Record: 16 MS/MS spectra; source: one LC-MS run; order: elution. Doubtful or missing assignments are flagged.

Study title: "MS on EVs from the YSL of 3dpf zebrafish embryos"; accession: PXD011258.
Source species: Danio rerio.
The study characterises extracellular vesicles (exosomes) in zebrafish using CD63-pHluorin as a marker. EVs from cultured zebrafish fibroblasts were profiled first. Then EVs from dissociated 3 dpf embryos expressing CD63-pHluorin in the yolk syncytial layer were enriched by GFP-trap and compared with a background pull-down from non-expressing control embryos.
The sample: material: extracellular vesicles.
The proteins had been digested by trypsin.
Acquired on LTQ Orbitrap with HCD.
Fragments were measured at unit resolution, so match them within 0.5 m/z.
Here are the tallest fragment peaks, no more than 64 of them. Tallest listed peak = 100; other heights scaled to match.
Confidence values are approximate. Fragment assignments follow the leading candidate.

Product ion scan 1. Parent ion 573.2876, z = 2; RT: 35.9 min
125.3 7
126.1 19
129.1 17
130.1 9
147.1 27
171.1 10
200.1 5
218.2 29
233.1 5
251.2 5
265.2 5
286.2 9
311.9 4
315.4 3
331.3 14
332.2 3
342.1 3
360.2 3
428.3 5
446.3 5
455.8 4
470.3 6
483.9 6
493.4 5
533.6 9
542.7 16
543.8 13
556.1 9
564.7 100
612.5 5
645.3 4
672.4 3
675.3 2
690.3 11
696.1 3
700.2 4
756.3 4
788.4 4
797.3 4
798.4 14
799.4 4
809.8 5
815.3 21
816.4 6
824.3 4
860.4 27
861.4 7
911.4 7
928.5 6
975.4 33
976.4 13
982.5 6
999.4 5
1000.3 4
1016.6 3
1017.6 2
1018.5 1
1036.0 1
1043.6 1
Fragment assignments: 147.1 (y1) | 218.2 (y2) | 331.3 (y3) | 446.3 (y4) | 690.3 (y6) | 860.4 (y8) | 975.4 (y9) | 171.1 (b1) | 286.2 (b2) | 815.3 (b7) | 928.5 (b8) | 999.4 (b9) | 129.1 (y1-H2O) | 200.1 (y2-H2O) | 797.3 (b7-H2O) | 798.4 (b7-NH3) | 911.4 (b8-NH3) | 982.5 (b9-NH3) | 564.7 (precursor-H2O^2+) | 799.4 (b7-NH3 M+1) | 816.4 (b7 M+1) | 861.4 (y8 M+1) | 976.4 (y9 M+1) | 1000.3 (b9 M+1)
What it could be: {"[Acetyl]-KDGIDEDIAK": "90%"}

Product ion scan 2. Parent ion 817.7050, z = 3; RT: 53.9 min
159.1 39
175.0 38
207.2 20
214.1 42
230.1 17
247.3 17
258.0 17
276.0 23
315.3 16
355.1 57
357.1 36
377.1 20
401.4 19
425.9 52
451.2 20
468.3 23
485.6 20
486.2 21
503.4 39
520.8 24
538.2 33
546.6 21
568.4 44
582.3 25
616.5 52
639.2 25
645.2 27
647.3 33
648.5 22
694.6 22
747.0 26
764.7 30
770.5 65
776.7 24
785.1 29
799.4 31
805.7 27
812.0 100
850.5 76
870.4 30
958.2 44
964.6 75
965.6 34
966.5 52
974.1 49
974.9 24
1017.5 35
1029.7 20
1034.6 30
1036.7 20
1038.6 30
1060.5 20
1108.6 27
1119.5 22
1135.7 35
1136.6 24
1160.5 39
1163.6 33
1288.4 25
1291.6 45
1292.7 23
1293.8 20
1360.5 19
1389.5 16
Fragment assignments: 175.0 (y1) | 503.4 (y4) | 616.5 (y5) | 850.5 (y7) | 425.9 (y7^2+) | 964.6 (y8) | 1163.6 (y10) | 582.3 (y10^2+) | 1291.6 (y11) | 958.2 (y16^2+) | 639.2 (y16^3+) | 1119.5 (y18^2+) | 747.0 (y18^3+) | 214.1 (b2) | 377.1 (b3) | 1160.5 (b9) | 1288.4 (b10) | 645.2 (b10^2+) | 486.2 (y4-NH3) | 812.0 (precursor-H2O^3+) | 159.1 (immonium W) | 965.6 (y8 M+1) | 1292.7 (y11 M+1)
What it could be: {"[Acetyl]-GNYC[Carbamidomethyl]GHNEWQAQNPHIQSIR": "85%"}

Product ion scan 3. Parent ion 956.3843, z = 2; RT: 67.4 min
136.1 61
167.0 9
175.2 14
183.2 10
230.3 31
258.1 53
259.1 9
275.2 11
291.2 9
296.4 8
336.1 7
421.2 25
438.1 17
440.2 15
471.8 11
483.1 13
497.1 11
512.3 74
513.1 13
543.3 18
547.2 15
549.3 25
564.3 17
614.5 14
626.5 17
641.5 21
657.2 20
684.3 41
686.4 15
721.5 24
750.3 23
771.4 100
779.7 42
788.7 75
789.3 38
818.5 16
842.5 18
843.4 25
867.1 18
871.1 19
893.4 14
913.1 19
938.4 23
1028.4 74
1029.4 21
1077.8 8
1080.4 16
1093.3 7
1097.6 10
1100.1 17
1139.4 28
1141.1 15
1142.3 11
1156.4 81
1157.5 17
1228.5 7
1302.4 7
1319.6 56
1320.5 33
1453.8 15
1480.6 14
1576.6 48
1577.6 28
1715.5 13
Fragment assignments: 175.2 (y1) | 512.3 (y4) | 684.3 (y6) | 771.4 (y7) | 1028.4 (y9) | 1156.4 (y10) | 1319.6 (y11) | 1576.6 (y13) | 788.7 (y13^2+) | 336.1 (b3) | 1228.5 (b10) | 1139.4 (y10-NH3) | 1302.4 (y11-NH3) | 136.1 (immonium Y) | 513.1 (y4 M+1) | 1029.4 (y9 M+1) | 1157.5 (y10 M+1) | 1320.5 (y11 M+1) | 1577.6 (y13 M+1)
What it could be: {"GDYPC[Carbamidomethyl]YQAWSGN[Deamidated]SSYR": "95%"}

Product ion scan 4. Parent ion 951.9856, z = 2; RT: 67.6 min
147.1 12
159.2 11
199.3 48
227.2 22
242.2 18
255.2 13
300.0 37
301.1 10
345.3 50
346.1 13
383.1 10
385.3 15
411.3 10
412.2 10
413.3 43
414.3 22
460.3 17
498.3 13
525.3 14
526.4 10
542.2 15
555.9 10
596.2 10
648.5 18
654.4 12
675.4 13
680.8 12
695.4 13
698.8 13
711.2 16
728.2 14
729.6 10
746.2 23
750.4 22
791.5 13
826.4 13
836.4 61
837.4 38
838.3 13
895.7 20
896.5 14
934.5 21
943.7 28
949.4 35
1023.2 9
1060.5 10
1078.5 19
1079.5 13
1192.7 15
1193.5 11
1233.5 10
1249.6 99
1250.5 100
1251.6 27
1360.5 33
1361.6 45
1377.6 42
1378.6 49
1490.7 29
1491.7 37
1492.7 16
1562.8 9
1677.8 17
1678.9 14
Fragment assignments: 147.1 (y1) | 345.3 (y3) | 460.3 (y4) | 836.4 (y8) | 949.4 (y9) | 1078.5 (y10) | 1193.5 (y11) | 1250.5 (y12) | 1378.6 (y13) | 1491.7 (y14) | 1562.8 (y15) | 895.7 (y17^2+) | 227.2 (b2) | 412.2 (b4) | 525.3 (b5) | 1060.5 (y10-H2O) | 1233.5 (y12-NH3) | 1361.6 (y13-NH3) | 680.8 (y13-H2O^2+) | 199.3 (a2) | 837.4 (y8 M+1) | 1079.5 (y10 M+1) | 1251.6 (y12 M+1) | 1492.7 (y14 M+1)
What it could be: {"ILNALQGN[Deamidated]EISTSTDPTK": "55%", "ILNALQ[Deamidated]GNEISTSTDPTK": "30%", "ILN[Deamidated]ALQGNEISTSTDPTK": "15%"}
The peaks do not settle the modification site.

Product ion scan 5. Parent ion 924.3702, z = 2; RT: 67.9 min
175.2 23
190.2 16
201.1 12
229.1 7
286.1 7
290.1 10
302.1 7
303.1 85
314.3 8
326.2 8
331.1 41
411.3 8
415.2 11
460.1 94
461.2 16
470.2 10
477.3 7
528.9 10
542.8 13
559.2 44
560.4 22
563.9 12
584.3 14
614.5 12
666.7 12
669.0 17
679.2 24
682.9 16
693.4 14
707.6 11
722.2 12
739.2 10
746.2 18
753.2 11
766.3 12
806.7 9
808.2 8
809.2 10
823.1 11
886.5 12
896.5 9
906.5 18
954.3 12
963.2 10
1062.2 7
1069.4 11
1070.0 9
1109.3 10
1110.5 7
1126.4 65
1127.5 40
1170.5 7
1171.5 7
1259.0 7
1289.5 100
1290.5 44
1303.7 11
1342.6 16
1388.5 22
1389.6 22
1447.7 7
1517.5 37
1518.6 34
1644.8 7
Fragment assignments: 175.2 (y1) | 290.1 (y2) | 679.2 (y5) | 954.3 (y7) | 1069.4 (y8) | 1126.4 (y9) | 563.9 (y9^2+) | 1289.5 (y10) | 1388.5 (y11) | 1517.5 (y12) | 331.1 (b2) | 460.1 (b3) | 559.2 (b4) | 722.2 (b5) | 1109.3 (y9-NH3) | 190.2 (a1) | 303.1 (a2) | 461.2 (b3 M+1) | 1110.5 (y9-NH3 M+1) | 1127.5 (y9 M+1) | 1290.5 (y10 M+1) | 1389.6 (y11 M+1) | 1518.6 (y12 M+1)
What it could be: {"[Carbamidomethyl]-C[Carbamidomethyl]LEVYGDC[Carbamidomethyl]DNFQDR": "70%"}

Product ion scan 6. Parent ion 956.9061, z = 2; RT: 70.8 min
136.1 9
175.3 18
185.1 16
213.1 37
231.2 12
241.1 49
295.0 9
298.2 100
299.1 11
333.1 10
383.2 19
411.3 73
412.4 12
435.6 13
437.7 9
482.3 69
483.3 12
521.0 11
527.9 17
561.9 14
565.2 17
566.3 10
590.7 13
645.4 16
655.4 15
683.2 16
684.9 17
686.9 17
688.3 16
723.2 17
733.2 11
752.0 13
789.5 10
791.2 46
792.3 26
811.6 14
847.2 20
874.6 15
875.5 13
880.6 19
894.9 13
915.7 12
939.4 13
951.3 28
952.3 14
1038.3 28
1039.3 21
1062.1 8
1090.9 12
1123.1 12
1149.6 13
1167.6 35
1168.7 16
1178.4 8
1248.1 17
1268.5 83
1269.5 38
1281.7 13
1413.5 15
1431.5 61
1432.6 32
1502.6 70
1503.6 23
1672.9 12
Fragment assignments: 175.3 (y1) | 565.2 (y4) | 791.2 (y6) | 951.3 (y7) | 1038.3 (y8) | 1167.6 (y9) | 1268.5 (y10) | 1431.5 (y11) | 1502.6 (y12) | 752.0 (y12^2+) | 1672.9 (y14) | 241.1 (b2) | 298.2 (b3) | 411.3 (b4) | 482.3 (b5) | 645.4 (b6) | 1413.5 (y11-H2O) | 213.1 (a2) | 383.2 (a4) | 136.1 (immonium Y) | 412.4 (b4 M+1) | 483.3 (b5 M+1) | 792.3 (y6 M+1) | 952.3 (y7 M+1) | 1039.3 (y8 M+1) | 1168.7 (y9 M+1) | 1269.5 (y10 M+1) | 1432.6 (y11 M+1) | 1503.6 (y12 M+1)
What it could be: {"[Delta:H(2)C(2)]-DVGLAYTESC[Carbamidomethyl]PEC[Carbamidomethyl]TER": "90%"}

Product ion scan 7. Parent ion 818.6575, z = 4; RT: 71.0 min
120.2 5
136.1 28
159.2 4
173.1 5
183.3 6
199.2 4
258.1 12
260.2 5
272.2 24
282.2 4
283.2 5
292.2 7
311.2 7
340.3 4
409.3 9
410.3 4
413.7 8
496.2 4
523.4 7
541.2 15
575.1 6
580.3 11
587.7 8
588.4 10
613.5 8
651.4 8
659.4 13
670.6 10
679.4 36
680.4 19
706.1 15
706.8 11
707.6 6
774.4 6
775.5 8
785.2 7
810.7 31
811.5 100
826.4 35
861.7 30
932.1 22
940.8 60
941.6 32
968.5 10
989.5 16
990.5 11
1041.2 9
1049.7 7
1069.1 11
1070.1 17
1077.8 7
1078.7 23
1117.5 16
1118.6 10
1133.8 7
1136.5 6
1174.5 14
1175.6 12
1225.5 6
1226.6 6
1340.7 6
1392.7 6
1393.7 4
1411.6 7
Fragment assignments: 260.2 (y2) | 199.2 (y3^2+) | 283.2 (y5^2+) | 680.4 (y6) | 1078.7 (y9) | 679.4 (y18^3+) | 541.2 (b4) | 826.4 (b7) | 413.7 (b7^2+) | 989.5 (b8) | 1174.5 (b20^2+) | 775.5 (y7-H2O) | 1392.7 (b24-H2O^2+) | 120.2 (immonium F) | 136.1 (immonium Y) | 990.5 (b8 M+1)
What it could be: {"YYVDPSTYEDPSEAVKEFAREIDPAHLK at M+2": "40%"}

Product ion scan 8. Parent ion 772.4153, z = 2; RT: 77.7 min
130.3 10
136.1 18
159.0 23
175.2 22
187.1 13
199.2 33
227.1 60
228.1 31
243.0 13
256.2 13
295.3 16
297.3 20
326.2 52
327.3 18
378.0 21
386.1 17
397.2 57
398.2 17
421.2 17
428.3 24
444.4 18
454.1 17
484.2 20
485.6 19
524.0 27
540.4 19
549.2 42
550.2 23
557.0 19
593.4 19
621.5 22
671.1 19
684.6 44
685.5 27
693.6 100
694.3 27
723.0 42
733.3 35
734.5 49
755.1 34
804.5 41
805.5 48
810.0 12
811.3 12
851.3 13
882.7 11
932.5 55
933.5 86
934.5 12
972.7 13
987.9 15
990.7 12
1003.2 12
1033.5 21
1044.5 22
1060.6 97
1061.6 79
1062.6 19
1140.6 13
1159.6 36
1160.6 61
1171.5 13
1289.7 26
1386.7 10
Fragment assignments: 175.2 (y1) | 421.2 (y3) | 549.2 (y4) | 733.3 (y6) | 804.5 (y7) | 932.5 (y8) | 1060.6 (y9) | 1159.6 (y10) | 693.6 (y12^2+) | 159.0 (b2) | 256.2 (b3) | 484.2 (b5) | 811.3 (b8) | 1061.6 (y9 M+1)
What it could be: {"ASPEVQQAAIQVFR": "99%"}

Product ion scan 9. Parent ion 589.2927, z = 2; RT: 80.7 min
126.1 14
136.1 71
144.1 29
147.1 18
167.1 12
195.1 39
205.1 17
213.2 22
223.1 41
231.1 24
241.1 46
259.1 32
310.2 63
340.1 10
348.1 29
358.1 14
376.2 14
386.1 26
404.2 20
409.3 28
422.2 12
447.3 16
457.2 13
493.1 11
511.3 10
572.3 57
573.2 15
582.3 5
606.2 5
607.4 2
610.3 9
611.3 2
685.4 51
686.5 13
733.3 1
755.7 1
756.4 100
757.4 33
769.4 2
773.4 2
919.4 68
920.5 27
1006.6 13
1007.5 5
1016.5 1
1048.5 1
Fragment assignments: 147.1 (y1) | 310.2 (y2) | 409.3 (y3) | 572.3 (y4) | 685.4 (y5) | 756.4 (y6) | 919.4 (y7) | 1006.6 (y8) | 259.1 (b2) | 422.2 (b3) | 493.1 (b4) | 606.2 (b5) | 769.4 (b6) | 241.1 (b2-H2O) | 404.2 (b3-H2O) | 144.1 (a1) | 231.1 (a2) | 136.1 (immonium Y) | 573.2 (y4 M+1) | 607.4 (b5 M+1) | 686.5 (y5 M+1) | 757.4 (y6 M+1) | 920.5 (y7 M+1) | 1007.5 (y8 M+1)
What it could be: {"[Acetyl]-ESYAIYVYK": "85%"}

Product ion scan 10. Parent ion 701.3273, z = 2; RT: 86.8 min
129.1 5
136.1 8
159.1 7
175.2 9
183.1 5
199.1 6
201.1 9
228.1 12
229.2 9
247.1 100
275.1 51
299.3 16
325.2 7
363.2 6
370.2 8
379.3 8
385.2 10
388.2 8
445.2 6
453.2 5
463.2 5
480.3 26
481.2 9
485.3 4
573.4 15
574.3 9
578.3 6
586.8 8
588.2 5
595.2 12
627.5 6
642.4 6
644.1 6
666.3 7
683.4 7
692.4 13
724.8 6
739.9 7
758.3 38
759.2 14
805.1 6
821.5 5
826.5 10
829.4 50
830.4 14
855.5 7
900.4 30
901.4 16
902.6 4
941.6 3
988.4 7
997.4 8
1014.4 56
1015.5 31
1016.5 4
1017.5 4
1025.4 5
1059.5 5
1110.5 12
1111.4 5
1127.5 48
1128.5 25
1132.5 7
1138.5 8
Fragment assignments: no ion series assigned
What it could be: unknown

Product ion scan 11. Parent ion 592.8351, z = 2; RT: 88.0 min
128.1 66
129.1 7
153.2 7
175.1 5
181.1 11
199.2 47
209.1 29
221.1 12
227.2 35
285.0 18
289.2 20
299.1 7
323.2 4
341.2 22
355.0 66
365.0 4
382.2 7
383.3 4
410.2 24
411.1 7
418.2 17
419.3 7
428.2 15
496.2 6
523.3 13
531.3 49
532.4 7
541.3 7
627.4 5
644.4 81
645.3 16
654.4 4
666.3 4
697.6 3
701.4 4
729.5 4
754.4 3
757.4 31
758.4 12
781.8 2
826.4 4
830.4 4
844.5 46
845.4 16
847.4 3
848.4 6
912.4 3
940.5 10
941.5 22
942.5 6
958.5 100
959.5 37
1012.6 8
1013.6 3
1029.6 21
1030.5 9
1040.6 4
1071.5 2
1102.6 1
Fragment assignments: 175.1 (y1) | 289.2 (y2) | 418.2 (y3) | 531.3 (y4) | 644.4 (y5) | 757.4 (y6) | 844.5 (y7) | 958.5 (y8) | 1029.6 (y9) | 227.2 (b2) | 341.2 (b3) | 428.2 (b4) | 541.3 (b5) | 654.4 (b6) | 627.4 (y5-NH3) | 826.4 (y7-H2O) | 940.5 (y8-H2O) | 941.5 (y8-NH3) | 1012.6 (y9-NH3) | 209.1 (b2-H2O) | 323.2 (b3-H2O) | 410.2 (b4-H2O) | 523.3 (b5-H2O) | 128.1 (a1) | 199.2 (a2) | 419.3 (y3 M+1) | 532.4 (y4 M+1) | 645.3 (y5 M+1) | 758.4 (y6 M+1) | 845.4 (y7 M+1) | 942.5 (y8-NH3 M+1) | 959.5 (y8 M+1) | 1013.6 (y9-NH3 M+1) | 1030.5 (y9 M+1)
What it could be: {"[Acetyl]-LANSLLLENR": "80%"}

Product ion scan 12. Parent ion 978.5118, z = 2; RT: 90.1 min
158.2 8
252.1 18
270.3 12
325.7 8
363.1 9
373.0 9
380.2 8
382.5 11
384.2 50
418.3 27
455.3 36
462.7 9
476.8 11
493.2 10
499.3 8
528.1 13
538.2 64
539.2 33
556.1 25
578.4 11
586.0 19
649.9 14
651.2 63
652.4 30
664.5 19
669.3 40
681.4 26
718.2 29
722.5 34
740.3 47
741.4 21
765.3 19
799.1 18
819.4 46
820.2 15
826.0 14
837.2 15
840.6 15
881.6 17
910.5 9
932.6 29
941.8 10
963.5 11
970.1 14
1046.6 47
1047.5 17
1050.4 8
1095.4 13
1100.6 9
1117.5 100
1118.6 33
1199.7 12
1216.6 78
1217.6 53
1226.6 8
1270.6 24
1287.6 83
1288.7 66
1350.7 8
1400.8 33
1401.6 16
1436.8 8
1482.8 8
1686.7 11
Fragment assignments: 418.3 (y4) | 819.4 (y8) | 1046.6 (y10) | 1117.5 (y11) | 1216.6 (y12) | 1287.6 (y13) | 1400.8 (y14) | 270.3 (b2) | 384.2 (b3) | 455.3 (b4) | 669.3 (b6) | 740.3 (b7) | 910.5 (b9) | 158.2 (y1-NH3) | 1100.6 (y11-NH3) | 1270.6 (y13-NH3) | 252.1 (b2-H2O) | 538.2 (b5-H2O) | 722.5 (b7-H2O) | 741.4 (b7 M+1) | 820.2 (y8 M+1) | 1047.5 (y10 M+1) | 1118.6 (y11 M+1) | 1217.6 (y12 M+1) | 1288.7 (y13 M+1) | 1401.6 (y14 M+1)
What it could be: {"[Acetyl]-VQNATLAVANITNADAATR": "90%"}

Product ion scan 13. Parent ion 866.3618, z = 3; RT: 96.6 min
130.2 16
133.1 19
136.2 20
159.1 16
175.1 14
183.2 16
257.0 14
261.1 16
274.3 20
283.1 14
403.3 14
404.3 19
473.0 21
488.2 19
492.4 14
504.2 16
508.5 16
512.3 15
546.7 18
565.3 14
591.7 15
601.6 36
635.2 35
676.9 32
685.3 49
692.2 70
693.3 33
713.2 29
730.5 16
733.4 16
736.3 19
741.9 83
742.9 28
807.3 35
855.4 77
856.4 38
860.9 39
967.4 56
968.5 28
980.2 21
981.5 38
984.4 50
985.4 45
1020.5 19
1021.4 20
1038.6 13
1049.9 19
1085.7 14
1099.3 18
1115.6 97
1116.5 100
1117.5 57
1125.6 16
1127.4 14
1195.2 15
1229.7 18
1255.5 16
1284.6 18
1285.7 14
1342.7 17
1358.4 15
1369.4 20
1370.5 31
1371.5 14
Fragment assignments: 175.1 (y1) | 274.3 (y2) | 504.2 (y4) | 692.2 (y6) | 855.4 (y7) | 984.4 (y8) | 1115.6 (y9) | 1342.7 (y11) | 488.2 (b3) | 635.2 (b4) | 736.3 (b5) | 404.3 (b6^2+) | 967.4 (b7) | 1127.4 (b8) | 1255.5 (b9) | 1369.4 (b10) | 685.3 (b10^2+) | 741.9 (b11^2+) | 1038.6 (b16-H2O^2+) | 807.3 (b6 or b12^2+) | 136.2 (immonium Y) | 693.3 (y6 M+1) | 856.4 (y7 M+1) | 968.5 (b7 M+1)
What it could be: {"[Acetyl]-RC[Carbamidomethyl]EFTAC[Carbamidomethyl]C[Carbamidomethyl]QNIMEYGMETVR": "55%"}

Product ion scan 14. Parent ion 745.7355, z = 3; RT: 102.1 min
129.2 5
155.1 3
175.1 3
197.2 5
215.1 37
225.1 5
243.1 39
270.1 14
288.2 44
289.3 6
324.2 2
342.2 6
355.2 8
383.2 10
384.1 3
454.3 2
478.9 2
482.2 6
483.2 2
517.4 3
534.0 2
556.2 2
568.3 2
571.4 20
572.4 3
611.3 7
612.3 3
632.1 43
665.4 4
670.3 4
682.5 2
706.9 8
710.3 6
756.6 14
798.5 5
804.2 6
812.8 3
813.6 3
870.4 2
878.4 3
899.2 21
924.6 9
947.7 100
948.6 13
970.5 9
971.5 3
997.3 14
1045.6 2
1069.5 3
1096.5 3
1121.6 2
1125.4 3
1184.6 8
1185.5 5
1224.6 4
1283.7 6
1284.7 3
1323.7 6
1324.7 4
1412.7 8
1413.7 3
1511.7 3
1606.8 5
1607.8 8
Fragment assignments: 175.1 (y1) | 288.2 (y2) | 571.4 (y5) | 670.3 (y6) | 798.5 (y7) | 970.5 (y9) | 1069.5 (y10) | 1184.6 (y11) | 1283.7 (y12) | 1412.7 (y13) | 706.9 (y13^2+) | 1511.7 (y14) | 756.6 (y14^2+) | 870.4 (y16^2+) | 899.2 (y17^2+) | 947.7 (y18^2+) | 632.1 (y18^3+) | 997.3 (y19^2+) | 243.1 (b2) | 342.2 (b3) | 611.3 (b6) | 270.1 (y2-H2O) | 1607.8 (y15-NH3) | 225.1 (b2-H2O) | 324.2 (b3-H2O) | 517.4 (b10-H2O^2+) | 710.3 (b14-H2O^2+) | 215.1 (a2) | 924.6 (a9) | 572.4 (y5 M+1) | 612.3 (b6 M+1) | 971.5 (y9 M+1) | 1185.5 (y11 M+1) | 1284.7 (y12 M+1) | 1413.7 (y13 M+1)
What it could be: {"EIVPGDIVEVS[Formyl]VGDKVPADIR": "90%"}

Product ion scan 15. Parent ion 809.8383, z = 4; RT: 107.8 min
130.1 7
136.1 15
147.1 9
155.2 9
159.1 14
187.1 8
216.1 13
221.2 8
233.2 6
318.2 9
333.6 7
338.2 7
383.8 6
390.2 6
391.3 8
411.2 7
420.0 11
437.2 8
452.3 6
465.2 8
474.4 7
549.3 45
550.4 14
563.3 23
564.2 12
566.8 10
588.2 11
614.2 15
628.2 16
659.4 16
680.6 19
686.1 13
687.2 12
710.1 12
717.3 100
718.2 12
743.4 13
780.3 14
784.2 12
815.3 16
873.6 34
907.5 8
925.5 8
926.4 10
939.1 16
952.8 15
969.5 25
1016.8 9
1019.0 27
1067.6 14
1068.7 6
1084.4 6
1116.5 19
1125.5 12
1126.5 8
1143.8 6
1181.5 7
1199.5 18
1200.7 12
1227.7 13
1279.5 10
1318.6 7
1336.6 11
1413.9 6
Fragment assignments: 452.3 (y3) | 549.3 (y4) | 686.1 (y5) | 815.3 (y6) | 1125.5 (y8) | 563.3 (y8^2+) | 780.3 (y11^2+) | 873.6 (y13^2+) | 939.1 (y14^2+) | 1019.0 (y15^2+) | 420.0 (b7^2+) | 925.5 (b8) | 680.6 (b11^2+) | 187.1 (b2-H2O) | 907.5 (b8-H2O) | 1181.5 (b10-H2O) | 1199.5 (b10 or y18^2+) | 136.1 (immonium Y) | 159.1 (immonium W) | 550.4 (y4 M+1) | 1126.5 (y8 M+1)
What it could be: {"FGYHGIYSC[Carbamidomethyl]NC[Carbamidomethyl]MEGFWTFYEHPNYR at M+1": "98%"}

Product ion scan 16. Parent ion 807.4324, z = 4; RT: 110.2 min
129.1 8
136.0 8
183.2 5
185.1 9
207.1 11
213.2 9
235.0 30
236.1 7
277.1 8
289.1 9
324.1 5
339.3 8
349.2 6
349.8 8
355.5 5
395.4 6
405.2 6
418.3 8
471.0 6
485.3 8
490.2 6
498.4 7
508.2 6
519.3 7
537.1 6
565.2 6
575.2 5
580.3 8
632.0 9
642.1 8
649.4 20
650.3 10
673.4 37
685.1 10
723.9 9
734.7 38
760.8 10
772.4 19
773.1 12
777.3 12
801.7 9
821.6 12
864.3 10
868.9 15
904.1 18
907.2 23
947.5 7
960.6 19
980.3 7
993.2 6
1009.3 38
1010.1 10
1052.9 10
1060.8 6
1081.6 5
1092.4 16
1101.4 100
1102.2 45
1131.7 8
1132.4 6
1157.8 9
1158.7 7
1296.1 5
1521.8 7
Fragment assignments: 649.4 (y5) | 777.3 (y6) | 947.5 (y8) | 1060.8 (y9) | 1131.7 (y10) | 868.9 (y15^2+) | 904.1 (y16^2+) | 960.6 (y17^2+) | 1009.3 (y18^2+) | 673.4 (y18^3+) | 1052.9 (y19^2+) | 1101.4 (y20^2+) | 734.7 (y20^3+) | 1157.8 (y21^2+) | 772.4 (y21^3+) | 1296.1 (y23^2+) | 864.3 (y23^3+) | 907.2 (y25^3+) | 235.0 (b2) | 508.2 (b4) | 565.2 (b5) | 490.2 (b4-H2O) | 207.1 (a2) | 537.1 (a5) | 136.0 (immonium Y) | 650.3 (y5 M+1)
What it could be: {"AYIC[Carbamidomethyl]GAEFLPSPLASKPEYALAVKPIYTR at M+1": "99%"}